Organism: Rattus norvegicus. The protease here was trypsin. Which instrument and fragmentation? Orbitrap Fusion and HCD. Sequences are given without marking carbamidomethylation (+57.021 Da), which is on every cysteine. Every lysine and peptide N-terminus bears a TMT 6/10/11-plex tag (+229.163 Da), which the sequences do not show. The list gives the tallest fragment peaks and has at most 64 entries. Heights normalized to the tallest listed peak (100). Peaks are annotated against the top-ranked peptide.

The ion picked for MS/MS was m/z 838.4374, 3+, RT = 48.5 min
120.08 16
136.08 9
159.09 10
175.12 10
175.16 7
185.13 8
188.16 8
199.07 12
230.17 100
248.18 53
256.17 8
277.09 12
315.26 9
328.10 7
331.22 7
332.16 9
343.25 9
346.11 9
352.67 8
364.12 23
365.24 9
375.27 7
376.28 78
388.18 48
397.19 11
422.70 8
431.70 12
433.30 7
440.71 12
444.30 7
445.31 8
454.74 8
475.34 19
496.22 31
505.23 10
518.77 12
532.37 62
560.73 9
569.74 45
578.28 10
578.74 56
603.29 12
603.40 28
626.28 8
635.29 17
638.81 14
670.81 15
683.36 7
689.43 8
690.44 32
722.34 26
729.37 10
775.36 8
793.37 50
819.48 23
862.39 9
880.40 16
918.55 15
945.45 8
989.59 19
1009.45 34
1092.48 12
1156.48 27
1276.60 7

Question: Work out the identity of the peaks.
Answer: 230.17 whole tag; 256.17 int LAA; 332.16 int M[+15.9949]LA; 346.11 int SEM[+15.9949]-18; 364.12 int SEM[+15.9949]; 376.28 y1; 475.34 y2; 532.37 y3; 578.28 b4; 603.40 y4; 690.44 y5; 722.34 b6; 729.37 b7-64; 775.36 b7-18; 793.37 b7; 819.48 y6; 862.39 b8-18; 880.40 b8; 918.55 y7; 945.45 b9-64; 989.59 y8; 1009.45 b9; 1092.48 b10-64; 1156.48 b10; 1276.60 b12-64

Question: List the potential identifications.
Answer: SGGM[+15.9949]GSASEM[+15.9949]LAALAVESAGVK
Est. probability: 0.99